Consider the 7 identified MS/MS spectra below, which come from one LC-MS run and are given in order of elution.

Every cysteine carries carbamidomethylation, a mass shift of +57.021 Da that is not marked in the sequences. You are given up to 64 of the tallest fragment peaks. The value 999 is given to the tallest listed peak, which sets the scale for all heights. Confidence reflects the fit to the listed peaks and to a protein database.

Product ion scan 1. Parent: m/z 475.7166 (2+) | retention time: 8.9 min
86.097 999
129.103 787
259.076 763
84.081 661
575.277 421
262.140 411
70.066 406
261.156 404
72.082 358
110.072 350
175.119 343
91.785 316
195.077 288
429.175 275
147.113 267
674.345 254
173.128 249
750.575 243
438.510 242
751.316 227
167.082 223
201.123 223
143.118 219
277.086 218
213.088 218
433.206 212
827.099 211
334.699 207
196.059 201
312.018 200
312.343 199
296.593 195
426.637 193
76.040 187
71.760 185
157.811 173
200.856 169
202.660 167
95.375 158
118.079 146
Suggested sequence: EM[+15.9949]VAAGDNK (99%)
Labelled peaks:
129.103 y1-18
259.076 b2-18
84.081 Imm-K-17
575.277 y6
261.156 y2
72.082 Imm-V
147.113 y1
674.345 y7
277.086 b2
213.088 b2-64
433.206 y4

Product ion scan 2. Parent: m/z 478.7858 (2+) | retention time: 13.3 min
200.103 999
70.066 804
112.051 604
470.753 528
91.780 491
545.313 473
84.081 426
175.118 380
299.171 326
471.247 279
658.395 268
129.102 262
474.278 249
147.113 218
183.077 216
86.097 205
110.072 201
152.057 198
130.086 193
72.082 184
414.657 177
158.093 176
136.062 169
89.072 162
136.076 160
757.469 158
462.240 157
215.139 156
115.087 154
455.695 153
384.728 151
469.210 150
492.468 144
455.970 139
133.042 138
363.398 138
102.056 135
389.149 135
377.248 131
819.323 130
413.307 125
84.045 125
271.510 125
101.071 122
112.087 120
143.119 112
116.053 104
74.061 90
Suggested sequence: AQVLAGGRGK (99%)
Labelled peaks:
200.103 b2
545.313 y6
84.081 Imm-K-17
299.171 b3
658.395 y7
129.102 y1-18
474.278 y5
147.113 y1
183.077 b2-17
86.097 Imm-L/I
130.086 y1-17
72.082 Imm-V
757.469 y8
84.045 Imm-Q-17
101.071 Imm-Q
112.087 Imm-R-17

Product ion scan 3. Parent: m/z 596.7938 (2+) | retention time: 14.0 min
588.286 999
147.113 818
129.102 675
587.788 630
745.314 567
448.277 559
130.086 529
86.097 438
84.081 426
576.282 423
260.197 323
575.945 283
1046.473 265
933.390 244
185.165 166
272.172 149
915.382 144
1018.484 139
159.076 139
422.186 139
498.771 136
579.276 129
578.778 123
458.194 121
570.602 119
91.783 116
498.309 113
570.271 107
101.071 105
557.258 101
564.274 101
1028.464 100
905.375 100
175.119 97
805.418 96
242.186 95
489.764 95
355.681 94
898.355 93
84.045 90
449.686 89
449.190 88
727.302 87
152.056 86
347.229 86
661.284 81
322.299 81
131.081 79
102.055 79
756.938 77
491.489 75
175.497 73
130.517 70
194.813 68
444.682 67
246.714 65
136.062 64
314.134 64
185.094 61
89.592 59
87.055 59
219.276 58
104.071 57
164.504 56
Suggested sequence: QSREEDTSLK (90%)
Labelled peaks:
588.286 parent-17^2
147.113 y1
129.102 y1-18
587.788 parent-18^2
745.314 b6
448.277 y4
130.086 y1-17
86.097 Imm-L/I
84.081 Imm-K-17
260.197 y2
1046.473 b9
933.390 b8
915.382 b8-18
1018.484 a9
458.194 b8-18^2
101.071 a1
1028.464 b9-18
242.186 y2-18
84.045 Imm-E-18
727.302 b6-18
347.229 y3
102.055 Imm-E

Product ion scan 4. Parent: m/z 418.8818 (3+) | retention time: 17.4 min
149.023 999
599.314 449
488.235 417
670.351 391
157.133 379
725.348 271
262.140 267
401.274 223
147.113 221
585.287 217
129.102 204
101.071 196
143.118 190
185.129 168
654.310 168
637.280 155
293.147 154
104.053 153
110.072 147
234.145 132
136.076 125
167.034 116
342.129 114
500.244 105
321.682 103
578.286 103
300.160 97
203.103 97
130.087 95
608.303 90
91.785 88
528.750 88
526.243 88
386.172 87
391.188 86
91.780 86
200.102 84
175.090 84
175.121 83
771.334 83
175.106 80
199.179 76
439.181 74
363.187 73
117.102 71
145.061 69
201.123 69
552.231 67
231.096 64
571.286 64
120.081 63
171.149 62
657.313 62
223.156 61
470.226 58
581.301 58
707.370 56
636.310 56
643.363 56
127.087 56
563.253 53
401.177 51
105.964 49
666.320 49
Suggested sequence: VVREDAPPEDK (99%)
Labelled peaks:
599.314 b5
488.235 y4
670.351 b6
262.140 y2
147.113 y1
585.287 y5
129.102 y1-18
293.147 y5^2
342.129 PED internal
500.244 VRED internal
578.286 y10^2
300.160 b5^2
130.087 y1-17
528.750 y9^2
439.181 PPED internal
171.149 a2
470.226 y4-18
581.301 b5-18
401.177 RED internal

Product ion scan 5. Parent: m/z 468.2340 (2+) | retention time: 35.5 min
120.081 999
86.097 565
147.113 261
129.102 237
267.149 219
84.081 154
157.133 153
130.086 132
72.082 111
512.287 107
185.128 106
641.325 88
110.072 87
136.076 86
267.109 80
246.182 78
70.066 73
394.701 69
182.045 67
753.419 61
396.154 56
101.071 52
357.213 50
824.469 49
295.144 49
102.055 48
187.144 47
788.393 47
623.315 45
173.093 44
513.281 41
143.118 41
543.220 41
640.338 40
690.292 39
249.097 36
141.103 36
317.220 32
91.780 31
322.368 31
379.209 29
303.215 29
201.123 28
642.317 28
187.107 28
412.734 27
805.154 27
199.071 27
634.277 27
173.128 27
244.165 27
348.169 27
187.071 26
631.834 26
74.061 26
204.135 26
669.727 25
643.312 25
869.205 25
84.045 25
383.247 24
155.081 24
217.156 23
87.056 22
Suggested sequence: FFEHEVK (99%)
Labelled peaks:
120.081 Imm-F
147.113 y1
129.102 y1-18
267.149 a2
84.081 Imm-K-17
130.086 y1-17
72.082 Imm-V
512.287 y4
641.325 y5
110.072 Imm-H
267.109 EH internal
246.182 y2
394.701 y6^2
396.154 EHE internal
357.213 y3-18
295.144 b2
102.055 Imm-E
788.393 y6
623.315 y5-18
543.220 FEHE internal
690.292 b5
249.097 EH-18 internal
84.045 Imm-E-18

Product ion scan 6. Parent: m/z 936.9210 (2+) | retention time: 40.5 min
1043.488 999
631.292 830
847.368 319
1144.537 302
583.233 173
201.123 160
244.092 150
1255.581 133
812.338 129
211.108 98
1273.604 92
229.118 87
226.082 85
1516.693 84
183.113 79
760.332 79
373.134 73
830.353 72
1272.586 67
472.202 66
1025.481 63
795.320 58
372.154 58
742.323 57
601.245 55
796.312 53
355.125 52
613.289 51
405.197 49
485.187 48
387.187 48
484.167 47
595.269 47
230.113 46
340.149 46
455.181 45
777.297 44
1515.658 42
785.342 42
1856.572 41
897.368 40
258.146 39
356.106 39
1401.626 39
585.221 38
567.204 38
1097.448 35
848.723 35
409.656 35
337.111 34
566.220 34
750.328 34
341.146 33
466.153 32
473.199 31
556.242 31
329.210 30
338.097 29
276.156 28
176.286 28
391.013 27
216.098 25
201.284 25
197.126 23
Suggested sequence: EVENEQTPVSEPEEEK (99%)
Labelled peaks:
1043.488 y9
631.292 y5
847.368 y7
1144.537 y10
583.233 b5-18
201.123 a2
244.092 EN internal
1255.581 y11-17
812.338 b7-18
211.108 b2-18
229.118 b2
226.082 EN-18 internal
760.332 y6
373.134 ENE internal
830.353 b7
1272.586 y11
472.202 b4
1025.481 y9-18
742.323 y6-18
601.245 b5
355.125 ENE-18 internal
613.289 y5-18
405.197 y3
485.187 EPEE internal
387.187 y3-18
230.113 QT internal
340.149 b3-18
455.181 b4-17
1515.658 y13
258.146 y2-18
1401.626 y12
473.199 NEQT internal
276.156 y2
216.098 EN-28 internal

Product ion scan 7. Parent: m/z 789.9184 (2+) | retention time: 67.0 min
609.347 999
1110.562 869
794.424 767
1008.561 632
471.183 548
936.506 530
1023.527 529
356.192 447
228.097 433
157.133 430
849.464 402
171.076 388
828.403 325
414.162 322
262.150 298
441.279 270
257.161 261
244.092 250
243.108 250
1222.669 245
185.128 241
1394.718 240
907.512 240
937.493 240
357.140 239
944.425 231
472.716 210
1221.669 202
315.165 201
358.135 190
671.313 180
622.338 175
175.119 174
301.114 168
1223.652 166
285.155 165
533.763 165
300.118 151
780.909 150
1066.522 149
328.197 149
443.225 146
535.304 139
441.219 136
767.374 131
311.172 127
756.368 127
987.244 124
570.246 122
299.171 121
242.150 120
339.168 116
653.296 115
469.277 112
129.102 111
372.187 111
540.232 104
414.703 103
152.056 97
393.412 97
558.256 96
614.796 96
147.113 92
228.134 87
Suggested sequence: AIGGGLSSSGGLSSSTIK (99%)
Labelled peaks:
1110.562 y12
936.506 y10
1023.527 y11
356.192 b5
157.133 a2
849.464 y9
441.279 a6
185.128 b2
1394.718 y16
315.165 GGLS internal
622.338 y6
1223.652 y13
285.155 IGGG internal
780.909 parent-18^2
328.197 a5
535.304 y5
299.171 b4
242.150 b3
469.277 b6
129.102 y1-18
147.113 y1
228.134 IGG internal

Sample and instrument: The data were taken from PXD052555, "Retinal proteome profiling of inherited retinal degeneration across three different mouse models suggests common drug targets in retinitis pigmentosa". In terms of species, the sample is from Mus musculus. Frozen retinas ground in liquid nitrogen, lysed in SDC buffer, reduced with TCEP, alkylated with chloroacetamide, digested with Lys-C and trypsin, desalted on C18; label-free DDA LC-MS/MS on Q Exactive, MaxQuant/MaxLFQ quantification. Conditions of this sample: material: retina; genotype: Pde6b rd10 homozygous; health: retinitis pigmentosa model; time: postnatal day 38; setting: dark rearing to postnatal day 28, then cyclic light rearing for 9 days; sex: female. Protease used: trypsin. The spectra come from Q Exactive, and fragmentation was by HCD.